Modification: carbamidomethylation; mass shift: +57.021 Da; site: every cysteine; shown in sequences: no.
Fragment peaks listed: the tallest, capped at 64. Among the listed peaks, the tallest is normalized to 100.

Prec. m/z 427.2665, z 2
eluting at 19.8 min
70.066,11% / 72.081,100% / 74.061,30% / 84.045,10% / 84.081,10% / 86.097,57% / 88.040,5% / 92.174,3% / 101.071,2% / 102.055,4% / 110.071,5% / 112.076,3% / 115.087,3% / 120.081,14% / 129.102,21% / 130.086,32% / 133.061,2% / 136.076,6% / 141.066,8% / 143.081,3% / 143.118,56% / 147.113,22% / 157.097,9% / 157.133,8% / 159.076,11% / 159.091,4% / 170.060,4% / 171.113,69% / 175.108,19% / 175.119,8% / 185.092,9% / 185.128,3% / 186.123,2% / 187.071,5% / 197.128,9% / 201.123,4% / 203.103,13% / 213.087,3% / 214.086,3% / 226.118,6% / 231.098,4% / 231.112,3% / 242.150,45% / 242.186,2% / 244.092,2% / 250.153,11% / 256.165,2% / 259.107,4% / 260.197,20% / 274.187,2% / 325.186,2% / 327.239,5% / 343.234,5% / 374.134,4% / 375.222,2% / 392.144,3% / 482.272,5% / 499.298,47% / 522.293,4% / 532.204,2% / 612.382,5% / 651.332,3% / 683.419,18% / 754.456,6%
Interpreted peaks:
m/z 175.119: y1 +R
m/z 274.187: y2 +V
m/z 499.298: y4 +PQ
m/z 250.153: y4^2
m/z 612.382: y5 +L
m/z 683.419: y6 +A
m/z 754.456: y7 +A
m/z 171.113: b2 +VA
m/z 242.150: b3 +A
m/z 482.272: y4-NH3
m/z 143.118: a2
m/z 115.087: int. AA-CO
m/z 143.081: int. AA
m/z 157.133: int. AL-CO
m/z 185.128: int. AL
m/z 226.118: int. PQ
m/z 256.165: int. AAL
m/z 325.186: int. PQV
m/z 70.066: imm P
m/z 72.081: imm V
m/z 84.045: imm Q-NH3
m/z 86.097: imm L/I
m/z 101.071: imm Q
Peptide call: VAALPQVR (0.99)
Modified residues: none
Molecular formula: C38H68N12O10
Precursor mass error: +0.4 ppm
Explained intensity: 60%
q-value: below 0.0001
Source protein: Cytidylate kinase (cmk, B6EIX9)
Location: 103-110
Protein's organism: Aliivibrio salmonicida

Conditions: organism=Aliivibrio salmonicida LFI1238. The peptides result from digestion with trypsin. Mass spectrometer Q Exactive, fragmentation HCD.